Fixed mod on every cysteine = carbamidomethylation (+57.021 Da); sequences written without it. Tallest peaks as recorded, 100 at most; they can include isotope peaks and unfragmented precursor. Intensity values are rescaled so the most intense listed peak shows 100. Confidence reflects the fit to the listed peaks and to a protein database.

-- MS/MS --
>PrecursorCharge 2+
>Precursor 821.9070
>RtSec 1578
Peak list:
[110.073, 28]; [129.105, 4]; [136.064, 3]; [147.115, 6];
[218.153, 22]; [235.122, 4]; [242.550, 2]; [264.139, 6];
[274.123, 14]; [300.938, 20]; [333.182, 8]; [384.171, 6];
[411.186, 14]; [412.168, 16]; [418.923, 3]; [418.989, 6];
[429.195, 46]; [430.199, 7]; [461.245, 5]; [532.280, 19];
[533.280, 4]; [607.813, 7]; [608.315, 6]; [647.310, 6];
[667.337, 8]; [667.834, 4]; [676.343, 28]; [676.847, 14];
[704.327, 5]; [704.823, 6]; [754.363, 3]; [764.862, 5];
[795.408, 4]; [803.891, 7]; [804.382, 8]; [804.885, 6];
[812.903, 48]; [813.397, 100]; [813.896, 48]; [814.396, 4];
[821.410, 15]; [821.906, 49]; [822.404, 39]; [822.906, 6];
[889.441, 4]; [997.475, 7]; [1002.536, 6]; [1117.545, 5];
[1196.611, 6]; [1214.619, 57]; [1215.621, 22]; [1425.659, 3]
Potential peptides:
  QYHPDINKDAGADAK (99%)
Mods: none
Share of listed intensity explained: 87%
Cleavages seen: 10 of 14
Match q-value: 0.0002
Protein's organism: Brochothrix thermosphacta
Order taken from the database: Q1-Y2, P4-D5, N7-K8, G11-A12
Ions assigned: 147.12 [y1]; 218.15 [y2]; 333.18 [y3]; 461.25 [y5]; 532.28 [y6]; 647.31 [y7]; 1002.54 [y10]; 1214.62 [y12]; 607.81 [y12^2+]; 676.34 [y13^2+]; 429.20 [b3]; 754.36 [b6]; 1425.66 [b13]; 129.11 [y1-18]; 1196.61 [y12-18]; 667.34 [y13-18^2+]; 274.12 [b2-18]; 411.19 [b3-18]; 412.17 [b3-17]; 704.33 [b13-18^2+]; 704.82 [b13-17^2+]; 264.14 [a2]; 812.90 [parent-18^2+]; 813.40 [parent-17^2+]; 821.91 [parent^2+]; 235.12 [int(HP)]; 110.07 [Imm-H]; 430.20 [b3 13C]; 533.28 [y6 13C]; 608.32 [y12^2+ 13C]; 667.83 [y13-18^2+ 13C]; 676.85 [y13^2+ 13C]; 813.90 [parent-17^2+ 13C]; 814.40 [parent-17^2+ 13C2]; 822.40 [parent^2+ 13C]; 822.91 [parent^2+ 13C2]; 1215.62 [y12 13C]

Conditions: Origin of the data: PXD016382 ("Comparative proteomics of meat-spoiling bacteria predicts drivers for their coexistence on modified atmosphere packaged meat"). Recorded for this sample: material: bacterial cells; medium: meat simulation medium; time: exponential growth phase. The protein sample was treated with trypsin for digestion. Acquisition: HCD on Q Exactive HF-X.